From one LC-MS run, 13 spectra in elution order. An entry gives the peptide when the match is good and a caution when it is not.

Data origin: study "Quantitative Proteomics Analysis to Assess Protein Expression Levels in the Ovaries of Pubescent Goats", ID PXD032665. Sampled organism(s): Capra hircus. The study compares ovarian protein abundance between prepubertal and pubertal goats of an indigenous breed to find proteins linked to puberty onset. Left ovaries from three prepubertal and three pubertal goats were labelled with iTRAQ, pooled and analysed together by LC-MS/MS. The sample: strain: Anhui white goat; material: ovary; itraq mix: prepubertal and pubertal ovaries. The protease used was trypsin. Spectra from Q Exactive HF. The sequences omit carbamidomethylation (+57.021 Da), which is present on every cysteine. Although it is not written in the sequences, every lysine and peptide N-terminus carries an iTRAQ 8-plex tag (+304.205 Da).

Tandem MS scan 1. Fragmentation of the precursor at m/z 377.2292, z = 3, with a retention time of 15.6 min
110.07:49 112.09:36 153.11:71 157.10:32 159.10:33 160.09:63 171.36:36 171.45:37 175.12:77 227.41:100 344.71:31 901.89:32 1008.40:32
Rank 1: no reliable match

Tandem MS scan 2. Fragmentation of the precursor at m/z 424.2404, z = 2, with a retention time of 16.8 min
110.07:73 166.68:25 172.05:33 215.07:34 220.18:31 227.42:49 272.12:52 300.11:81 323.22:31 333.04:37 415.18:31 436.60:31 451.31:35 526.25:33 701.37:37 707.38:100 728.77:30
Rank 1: unknown

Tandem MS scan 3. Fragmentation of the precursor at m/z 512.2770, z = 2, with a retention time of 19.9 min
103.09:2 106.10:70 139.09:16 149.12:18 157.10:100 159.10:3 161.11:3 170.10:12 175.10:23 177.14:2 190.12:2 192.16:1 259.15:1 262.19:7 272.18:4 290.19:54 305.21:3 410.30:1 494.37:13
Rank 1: no reliable match

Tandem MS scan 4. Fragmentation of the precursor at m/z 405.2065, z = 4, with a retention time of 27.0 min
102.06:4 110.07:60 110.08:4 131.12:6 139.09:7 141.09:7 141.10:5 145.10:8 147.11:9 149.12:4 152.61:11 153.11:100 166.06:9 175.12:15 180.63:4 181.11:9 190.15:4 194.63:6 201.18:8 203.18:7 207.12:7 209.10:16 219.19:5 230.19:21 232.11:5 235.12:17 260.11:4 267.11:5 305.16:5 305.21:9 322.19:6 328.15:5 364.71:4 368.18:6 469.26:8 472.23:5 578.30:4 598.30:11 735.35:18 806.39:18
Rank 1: TGDPHAHEFFR
Posterior probability: 0.99
Other candidates: none
Formula: C66[13C]7H104N21[15N]O20
Theoretical neutral mass: 1616.8002 Da
Mass error: -2.1 ppm
Share of listed intensity explained: 34%
Cleavages seen: 8 of 10
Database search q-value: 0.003
Matched peaks: Imm-E 102.06, Imm-H 110.07, y1 175.12, y2-NH3 305.16, y2 322.19, y5++ 368.18, y3 469.26, y7++ 472.23, b3 578.30, y4 598.30, y5 735.35, y6 806.39

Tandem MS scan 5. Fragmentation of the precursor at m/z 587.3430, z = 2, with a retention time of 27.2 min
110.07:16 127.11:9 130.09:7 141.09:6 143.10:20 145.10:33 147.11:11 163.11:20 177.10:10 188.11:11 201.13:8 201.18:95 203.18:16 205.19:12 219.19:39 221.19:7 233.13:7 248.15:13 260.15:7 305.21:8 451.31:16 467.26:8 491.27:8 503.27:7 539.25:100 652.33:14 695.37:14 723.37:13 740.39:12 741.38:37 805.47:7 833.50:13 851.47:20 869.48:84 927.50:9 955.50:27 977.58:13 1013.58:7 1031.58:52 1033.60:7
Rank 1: no peptide assigned

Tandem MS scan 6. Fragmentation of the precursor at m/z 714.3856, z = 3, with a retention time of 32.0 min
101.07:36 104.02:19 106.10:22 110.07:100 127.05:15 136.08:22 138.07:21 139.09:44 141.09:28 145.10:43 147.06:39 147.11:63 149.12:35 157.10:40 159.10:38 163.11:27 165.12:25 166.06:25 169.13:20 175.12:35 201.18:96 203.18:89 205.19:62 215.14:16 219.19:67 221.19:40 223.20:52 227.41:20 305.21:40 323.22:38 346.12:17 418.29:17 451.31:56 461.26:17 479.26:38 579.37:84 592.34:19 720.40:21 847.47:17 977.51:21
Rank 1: unassigned

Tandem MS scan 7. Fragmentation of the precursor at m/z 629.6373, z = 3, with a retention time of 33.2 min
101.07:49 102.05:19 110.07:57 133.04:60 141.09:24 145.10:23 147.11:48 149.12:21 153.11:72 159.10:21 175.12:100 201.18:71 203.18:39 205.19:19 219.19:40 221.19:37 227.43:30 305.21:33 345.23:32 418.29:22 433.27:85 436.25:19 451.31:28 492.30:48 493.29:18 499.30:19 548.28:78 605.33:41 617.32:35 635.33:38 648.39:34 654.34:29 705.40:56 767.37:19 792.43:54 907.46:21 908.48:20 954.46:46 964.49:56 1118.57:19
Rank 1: QDSCQGDSGGVFAVR
Posterior probability: 0.99
Other candidates: none
Formula: C70[13C]7H123N24[15N]O28S
Theoretical neutral mass: 1885.8895 Da
Mass error: +0.3 ppm
Share of listed intensity explained: 42%
Cleavages seen: 10 of 14
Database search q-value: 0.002
Protein's organism: Capra hircus
Matched peaks: Imm-Q 101.07, Imm-C(cam) 133.04, y1 175.12, y3 345.23, b1 433.27, y4 492.30, b3-H2O 617.32, b3 635.33, y6 648.39, y7 705.40, y8 792.43, y9 907.46, y10 964.49

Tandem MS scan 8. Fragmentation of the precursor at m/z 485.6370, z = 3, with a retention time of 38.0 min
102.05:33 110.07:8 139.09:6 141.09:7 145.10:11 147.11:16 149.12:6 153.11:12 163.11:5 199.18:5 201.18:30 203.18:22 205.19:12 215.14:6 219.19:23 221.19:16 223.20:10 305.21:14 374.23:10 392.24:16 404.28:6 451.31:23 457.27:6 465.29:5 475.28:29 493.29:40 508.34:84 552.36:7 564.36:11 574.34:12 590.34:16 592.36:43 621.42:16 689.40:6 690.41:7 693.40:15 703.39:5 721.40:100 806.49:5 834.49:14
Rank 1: STVELLGK
Posterior probability: 0.99
Other candidates: none
Formula: C51[13C]14H115N15[15N]2O19
Theoretical neutral mass: 1453.8966 Da
Mass error: -5.1 ppm
Share of listed intensity explained: 64%
Cleavages seen: 7 of 7
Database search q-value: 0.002
Matched peaks: Imm-E 102.05, tag ion 305.21, b1 392.24, y1 451.31, a2 465.29, b2-H2O 475.28, b2 493.29, y2 508.34, a3 564.36, b3-H2O 574.34, b3 592.36, y3 621.42, a4 693.40, b4-H2O 703.39, b4 721.40, b5 834.49

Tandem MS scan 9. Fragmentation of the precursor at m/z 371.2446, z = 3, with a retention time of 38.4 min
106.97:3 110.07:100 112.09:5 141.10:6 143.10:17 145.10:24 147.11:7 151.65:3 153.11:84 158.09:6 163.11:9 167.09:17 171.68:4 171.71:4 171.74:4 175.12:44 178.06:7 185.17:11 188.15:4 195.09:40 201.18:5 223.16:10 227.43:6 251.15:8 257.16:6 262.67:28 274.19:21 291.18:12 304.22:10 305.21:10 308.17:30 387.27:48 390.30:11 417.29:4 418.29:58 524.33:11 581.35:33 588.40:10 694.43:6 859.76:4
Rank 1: LLGHIVR
Posterior probability: 0.98
Other candidates: none
Formula: C44[13C]7H90N15[15N]O11
Theoretical neutral mass: 1110.7180 Da
Mass error: -5.4 ppm
Share of listed intensity explained: 70%
Cleavages seen: 6 of 6
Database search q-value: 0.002
Protein's organism: Capra hircus
Matched peaks: Imm-H 110.07, Imm-R-NH3 112.09, y1-NH3 158.09, int(GH-CO) 167.09, y1 175.12, int(GH) 195.09, int(HI-CO) 223.16, int(HI) 251.15, y2-NH3 257.16, y4++ 262.67, y2 274.19, y5++ 291.18, tag ion 305.21, int(LGH) 308.17, y3 387.27, a1 390.30, b1 418.29, y4 524.33, y5 581.35, b3 588.40, y6 694.43

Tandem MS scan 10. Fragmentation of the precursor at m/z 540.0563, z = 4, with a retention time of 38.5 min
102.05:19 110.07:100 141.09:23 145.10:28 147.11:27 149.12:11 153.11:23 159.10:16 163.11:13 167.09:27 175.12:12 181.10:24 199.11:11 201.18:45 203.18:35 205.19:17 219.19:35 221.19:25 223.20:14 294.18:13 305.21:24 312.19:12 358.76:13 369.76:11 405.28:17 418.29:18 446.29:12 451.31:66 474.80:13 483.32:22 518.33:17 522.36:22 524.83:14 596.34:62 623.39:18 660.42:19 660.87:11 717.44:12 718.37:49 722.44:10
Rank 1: RIGIFGQDEDVTAK
Posterior probability: 0.95
Other candidates: none
Formula: C81[13C]14H157N25[15N]2O29
Theoretical neutral mass: 2156.2051 Da
Mass error: -4.2 ppm
Share of listed intensity explained: 29%
Cleavages seen: 7 of 13
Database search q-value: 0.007
Matched peaks: Imm-E 102.05, tag ion 305.21, b5++ 446.29, y1 451.31, b6++ 474.80, y2 522.36, b8++ 596.34, b9++ 660.87, b10++ 718.37

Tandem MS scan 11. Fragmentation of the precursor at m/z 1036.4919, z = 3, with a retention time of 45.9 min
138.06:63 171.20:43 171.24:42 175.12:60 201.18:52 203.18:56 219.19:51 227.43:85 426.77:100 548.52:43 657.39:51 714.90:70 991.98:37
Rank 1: none found

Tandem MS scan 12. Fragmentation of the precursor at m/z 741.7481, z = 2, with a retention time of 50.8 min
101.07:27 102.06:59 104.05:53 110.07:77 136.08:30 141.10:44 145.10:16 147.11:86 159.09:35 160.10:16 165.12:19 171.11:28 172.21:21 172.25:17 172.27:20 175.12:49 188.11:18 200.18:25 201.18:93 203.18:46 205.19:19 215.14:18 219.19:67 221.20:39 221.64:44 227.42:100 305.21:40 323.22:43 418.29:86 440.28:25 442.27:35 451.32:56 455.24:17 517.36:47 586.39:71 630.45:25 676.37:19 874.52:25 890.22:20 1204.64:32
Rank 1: none found

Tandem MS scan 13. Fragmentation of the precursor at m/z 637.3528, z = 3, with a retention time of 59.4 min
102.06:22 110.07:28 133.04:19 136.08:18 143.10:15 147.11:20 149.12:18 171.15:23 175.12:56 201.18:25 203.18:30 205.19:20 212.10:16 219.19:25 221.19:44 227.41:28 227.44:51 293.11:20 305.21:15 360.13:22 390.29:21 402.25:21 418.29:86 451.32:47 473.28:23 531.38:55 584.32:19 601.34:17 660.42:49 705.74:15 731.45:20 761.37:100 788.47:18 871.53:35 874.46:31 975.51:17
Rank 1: LLEAGTFICQALNR
Posterior probability: 0.99
Other candidates: none
Formula: C77[13C]7H140N23[15N]O24S
Theoretical neutral mass: 1909.0398 Da
Mass error: -1.7 ppm
Share of listed intensity explained: 58%
Cleavages seen: 11 of 13
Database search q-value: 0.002
Protein's organism: Capra hircus
Matched peaks: Imm-E 102.06, Imm-C(cam) 133.04, y1 175.12, tag ion 305.21, int(CQA) 360.13, a1 390.29, y3 402.25, b1 418.29, y4 473.28, b2 531.38, y5-NH3 584.32, y5 601.34, b3 660.42, b4 731.45, y6 761.37, b5 788.47, b6-H2O 871.53, y7 874.46